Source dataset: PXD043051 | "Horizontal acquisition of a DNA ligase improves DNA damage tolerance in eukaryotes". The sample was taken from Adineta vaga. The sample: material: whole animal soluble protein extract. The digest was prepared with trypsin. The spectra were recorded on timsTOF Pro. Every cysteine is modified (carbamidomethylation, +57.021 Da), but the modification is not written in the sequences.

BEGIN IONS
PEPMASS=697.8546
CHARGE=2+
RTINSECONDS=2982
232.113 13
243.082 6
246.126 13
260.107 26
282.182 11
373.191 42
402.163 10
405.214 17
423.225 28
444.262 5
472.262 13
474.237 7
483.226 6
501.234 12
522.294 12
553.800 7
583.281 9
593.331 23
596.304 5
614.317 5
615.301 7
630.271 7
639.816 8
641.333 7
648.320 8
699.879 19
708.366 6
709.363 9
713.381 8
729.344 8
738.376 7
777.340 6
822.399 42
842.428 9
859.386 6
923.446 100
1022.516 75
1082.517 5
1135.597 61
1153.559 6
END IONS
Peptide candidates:
1. VCIVTNDGIEFK (0.99)
Chemical formula: C61H99N15O20S; Calculated monoisotopic mass: 1393.6912 Da; Explained intensity: 68%; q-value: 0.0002; Order not fixed by the main ion series: N6-D7, G8-I9, E10-K12
Assigned peaks: {"923.446": "y8", "1022.516": "y9", "1135.597": "y10", "373.191": "b3", "822.399": "y7", "423.225": "y3", "260.107": "b2", "593.331": "y5", "405.214": "y3-H2O", "232.113": "a2", "472.262": "b4", "648.320": "y11++", "474.237": "internal CIVT", "444.262": "a4"}